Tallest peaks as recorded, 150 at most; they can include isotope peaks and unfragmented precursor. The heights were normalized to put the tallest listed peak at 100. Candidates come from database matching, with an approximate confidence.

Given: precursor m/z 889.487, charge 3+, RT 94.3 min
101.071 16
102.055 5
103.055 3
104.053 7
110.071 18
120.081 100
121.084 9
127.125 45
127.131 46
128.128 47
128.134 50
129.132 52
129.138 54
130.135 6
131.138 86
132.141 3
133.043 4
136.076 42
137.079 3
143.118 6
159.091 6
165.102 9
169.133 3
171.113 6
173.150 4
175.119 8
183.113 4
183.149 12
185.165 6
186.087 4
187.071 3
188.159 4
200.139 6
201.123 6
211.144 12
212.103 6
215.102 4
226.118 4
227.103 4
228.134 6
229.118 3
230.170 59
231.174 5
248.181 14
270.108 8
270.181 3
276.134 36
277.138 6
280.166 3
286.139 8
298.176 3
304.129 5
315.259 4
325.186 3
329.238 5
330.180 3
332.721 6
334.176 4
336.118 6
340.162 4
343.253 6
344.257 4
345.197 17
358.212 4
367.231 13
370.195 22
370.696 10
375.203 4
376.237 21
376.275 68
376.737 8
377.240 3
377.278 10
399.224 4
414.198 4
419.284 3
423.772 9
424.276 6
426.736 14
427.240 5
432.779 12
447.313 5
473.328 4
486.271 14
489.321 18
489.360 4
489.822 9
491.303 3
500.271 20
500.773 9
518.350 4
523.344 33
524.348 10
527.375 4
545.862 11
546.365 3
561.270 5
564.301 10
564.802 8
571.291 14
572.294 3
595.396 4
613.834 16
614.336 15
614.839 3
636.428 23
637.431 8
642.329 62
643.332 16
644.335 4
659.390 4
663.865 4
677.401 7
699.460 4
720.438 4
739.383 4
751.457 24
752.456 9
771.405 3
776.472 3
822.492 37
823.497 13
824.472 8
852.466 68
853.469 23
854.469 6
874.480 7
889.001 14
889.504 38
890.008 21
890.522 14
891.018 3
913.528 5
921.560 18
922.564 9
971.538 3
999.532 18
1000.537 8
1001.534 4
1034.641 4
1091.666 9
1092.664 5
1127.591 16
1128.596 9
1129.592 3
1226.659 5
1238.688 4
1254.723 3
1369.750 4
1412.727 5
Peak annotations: 120.081 imm(F); 131.138 reporter ion; 376.275 y1; 852.466 b6; 642.329 b4; 230.170 tag ion; 129.138 reporter ion; 129.132 reporter ion; 128.134 reporter ion; 128.128 reporter ion; 127.131 reporter ion; 127.125 reporter ion; 136.076 imm(Y); 822.492 y5; 276.134 internal FQ; 523.344 y2; 751.457 y4; 636.428 y3; 853.469 b6 iso1; 921.560 y6; 999.532 b7; 345.197 b1; 101.071 imm(Q); 643.332 b4 iso1; 1127.591 b8; 614.336 a4; 571.291 b3; 486.271 internal PIFQ; 823.497 y5 iso1; 183.149 internal PI-CO; 211.144 internal PI; 377.278 y1 iso1; 524.348 y2 iso1; 1091.666 y8; 1128.596 b8 iso1; 752.456 y4 iso1; 922.564 y6 iso1; 121.084 imm(F) iso1; 1000.537 b7 iso1; 637.431 y3 iso1; 824.472 a6; 286.139 internal VAD; 854.469 b6 iso2; 171.113 internal VA; 200.139 internal QV-CO; 228.134 internal QV; 143.118 internal VA-CO; 201.123 internal DL-CO; 336.118 internal DYG; 277.138 internal FQ iso1; 130.135 reporter ion; 1226.659 b9; 102.055 imm(E); 1412.727 b11; 1092.664 y8 iso1; 231.174 tag ion iso1; 644.335 b4 iso2; 227.103 internal PE; 334.176 internal YGL; 414.198 internal QVAD; 358.212 internal PIF; 1001.534 b7 iso2; 375.203 internal FQV; 739.383 b5; 1369.750 y10; 399.224 internal LVAD; 1034.641 y7; 187.071 internal AD; 229.118 internal DL; 971.538 a7; 270.181 internal GLV; 572.294 b3 iso1; 1254.723 y9; 1129.592 b8 iso2; 137.079 imm(Y) iso1; 132.141 reporter ion iso1
Putative peptide: [+229.1629]-DPEAPIFQVADYGLVADLFK[+229.1629]
Confidence: 0.99
Mods: a TMT 6/10/11-plex tag on the N-terminus and a TMT 6/10/11-plex tag on K20
Chemical formula: C120[13C]8H194N24[15N]2O35
Backbone bonds with an ion: 18 of 19
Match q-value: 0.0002
From protein: Electron transfer flavoprotein subunit alpha (ETFA, A0A669CIY5)
Position in protein: 303-322
Protein's organism: Oreochromis niloticus

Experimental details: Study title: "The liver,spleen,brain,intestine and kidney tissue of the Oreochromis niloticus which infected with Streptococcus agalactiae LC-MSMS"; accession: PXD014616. Sample species: Oreochromis niloticus niloticus. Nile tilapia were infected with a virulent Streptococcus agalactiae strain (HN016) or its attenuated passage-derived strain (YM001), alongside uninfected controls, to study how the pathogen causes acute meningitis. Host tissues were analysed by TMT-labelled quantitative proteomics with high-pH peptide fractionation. Recorded for this sample: fraction: 10. The proteins were cleaved with trypsin. Instrument and fragmentation method: Q Exactive, HCD.